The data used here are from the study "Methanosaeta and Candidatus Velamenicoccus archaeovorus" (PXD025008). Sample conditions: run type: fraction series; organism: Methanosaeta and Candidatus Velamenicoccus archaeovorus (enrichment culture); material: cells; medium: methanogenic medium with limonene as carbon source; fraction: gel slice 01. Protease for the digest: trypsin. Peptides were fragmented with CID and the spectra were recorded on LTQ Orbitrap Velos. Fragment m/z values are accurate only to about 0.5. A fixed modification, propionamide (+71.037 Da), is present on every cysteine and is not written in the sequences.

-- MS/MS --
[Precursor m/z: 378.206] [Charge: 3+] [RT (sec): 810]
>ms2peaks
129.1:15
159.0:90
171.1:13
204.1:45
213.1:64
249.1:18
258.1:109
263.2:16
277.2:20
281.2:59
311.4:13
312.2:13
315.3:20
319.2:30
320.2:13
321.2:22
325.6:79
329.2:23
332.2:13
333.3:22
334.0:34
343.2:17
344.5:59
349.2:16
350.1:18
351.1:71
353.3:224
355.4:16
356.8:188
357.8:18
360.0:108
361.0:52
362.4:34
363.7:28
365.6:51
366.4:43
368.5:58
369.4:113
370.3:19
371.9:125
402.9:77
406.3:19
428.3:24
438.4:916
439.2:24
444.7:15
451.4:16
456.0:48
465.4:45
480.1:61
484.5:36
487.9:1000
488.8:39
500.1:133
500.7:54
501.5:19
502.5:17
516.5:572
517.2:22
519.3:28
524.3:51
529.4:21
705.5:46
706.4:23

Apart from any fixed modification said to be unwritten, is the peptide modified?
Yes, oxidation on M7.

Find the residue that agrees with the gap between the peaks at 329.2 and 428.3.
The spacing comes out at 99.1. That corresponds to valine (V), residue mass 99.1.

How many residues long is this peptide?
Residue count: 11.

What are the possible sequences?
TGVAVPM(ox)KEGK, probability 0.99

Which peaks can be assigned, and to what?
b2 159.0
y2 204.1
b3 258.1
b4 329.2
y3 333.3
y6++ 353.3
y7++ 402.9
b5 428.3
y8++ 438.4
b9++ 465.4
y9++ 487.9
y10++ 516.5
y6 705.5
y6 M+1 706.4

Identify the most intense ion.
It is y9++ at m/z 487.9: the last 9 residues (VAVPMKEGK), charge 2+.